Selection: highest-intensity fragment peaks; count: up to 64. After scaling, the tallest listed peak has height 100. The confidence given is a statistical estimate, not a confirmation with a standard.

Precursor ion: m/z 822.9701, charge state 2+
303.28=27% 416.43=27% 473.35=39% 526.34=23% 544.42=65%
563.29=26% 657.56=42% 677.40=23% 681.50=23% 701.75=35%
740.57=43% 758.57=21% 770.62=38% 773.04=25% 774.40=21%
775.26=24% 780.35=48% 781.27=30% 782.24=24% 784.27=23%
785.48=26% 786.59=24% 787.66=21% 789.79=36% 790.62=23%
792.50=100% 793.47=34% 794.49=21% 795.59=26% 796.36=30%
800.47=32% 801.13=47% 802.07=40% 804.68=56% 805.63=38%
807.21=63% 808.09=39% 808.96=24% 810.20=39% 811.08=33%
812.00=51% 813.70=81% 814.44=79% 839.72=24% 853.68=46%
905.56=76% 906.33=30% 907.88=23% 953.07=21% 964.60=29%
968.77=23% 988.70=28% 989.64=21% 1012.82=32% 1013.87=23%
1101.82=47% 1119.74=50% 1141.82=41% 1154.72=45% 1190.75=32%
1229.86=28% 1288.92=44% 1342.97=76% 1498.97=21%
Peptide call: SGVLFENQLLQIGVK - very high
Chemical formula: C75H125N19O22
Matched intensity: 29%
Bonds covered: 10 of 14
Measured neutral mass: 1643.926 Da
Specificity: one end was not made by the enzyme
Order not shown by the fragments: S1-V3, N7-Q8, G13-V14
Fragment annotation: {"y3": 303.28, "y4": 416.43, "y5": 544.42, "y6": 657.56, "y7": 770.62, "y9": 1012.82, "y10": 1141.82, "y11": 1288.92, "y12 2+": 701.75, "b9": 988.70, "b10": 1101.82, "b11": 1229.86, "b12": 1342.97, "b14": 1498.97, "parent-H2O 2+": 814.44, "b9 isotope": 989.64, "y9 isotope": 1013.87}

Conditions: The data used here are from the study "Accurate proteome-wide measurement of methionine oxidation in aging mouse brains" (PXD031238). Species: Mus musculus. Conditions of this sample: strain: C57BL/6; material: brain cortex. The proteins had been digested by trypsin. These are CID spectra acquired on Orbitrap Fusion Lumos. Fragment masses are of low resolution, good to about 0.5 m/z.